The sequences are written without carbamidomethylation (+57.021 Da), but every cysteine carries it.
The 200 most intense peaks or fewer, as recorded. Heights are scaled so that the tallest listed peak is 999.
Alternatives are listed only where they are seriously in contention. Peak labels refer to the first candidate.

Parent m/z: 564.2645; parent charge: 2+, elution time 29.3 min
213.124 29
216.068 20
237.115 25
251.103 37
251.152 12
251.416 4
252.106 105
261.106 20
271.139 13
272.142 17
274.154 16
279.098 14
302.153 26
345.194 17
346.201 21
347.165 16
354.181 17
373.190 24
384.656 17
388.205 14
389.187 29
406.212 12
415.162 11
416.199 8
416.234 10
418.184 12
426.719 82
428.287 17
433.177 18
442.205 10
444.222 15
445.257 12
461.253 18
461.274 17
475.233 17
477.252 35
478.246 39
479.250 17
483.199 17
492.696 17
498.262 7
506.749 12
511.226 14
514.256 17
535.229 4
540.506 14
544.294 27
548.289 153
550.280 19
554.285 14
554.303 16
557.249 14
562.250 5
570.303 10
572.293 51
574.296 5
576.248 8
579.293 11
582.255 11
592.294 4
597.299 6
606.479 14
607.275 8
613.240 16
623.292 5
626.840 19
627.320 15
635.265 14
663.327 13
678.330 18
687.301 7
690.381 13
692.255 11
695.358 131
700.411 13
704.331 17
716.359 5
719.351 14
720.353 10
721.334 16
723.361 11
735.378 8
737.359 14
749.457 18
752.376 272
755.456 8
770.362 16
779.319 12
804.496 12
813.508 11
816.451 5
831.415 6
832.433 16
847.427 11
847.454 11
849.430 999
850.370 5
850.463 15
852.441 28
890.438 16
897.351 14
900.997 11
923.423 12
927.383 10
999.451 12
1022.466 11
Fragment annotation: 406.212 is y3, 477.252 is y4, 548.289 is y5, 695.358 is y6, 752.376 is y7, 849.430 is y8, 506.749 is y9(2+), 279.098 is b2, 433.177 is b4, 850.370 is b8, 388.205 is y3-H2O, 389.187 is y3-NH3, 678.330 is y6-NH3, 415.162 is b4-H2O, 251.103 is a2, 271.139 is internal AAQ, 302.153 is internal PGF, 373.190 is internal PGFA, 444.222 is internal PGFAA
Call: DYPGFAAQMK (prob. 99%)
Modifications: none
Molecular formula: C51H74N12O15S
Calculated monoisotopic mass: 1126.5117 Da
Error: +2.4 ppm
Matched intensity: 57%
Bonds covered: 8 of 9
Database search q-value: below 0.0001
Organism: Brucella abortus

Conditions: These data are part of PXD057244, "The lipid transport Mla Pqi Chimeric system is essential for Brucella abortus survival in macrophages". In terms of species, the sample is from Brucella abortus. The sample: material: cell lysate; extract: Strep-tag affinity pull-down of MpcA (MagStrep XT beads). Protease for the digest: trypsin. MS instrument: timsTOF Pro.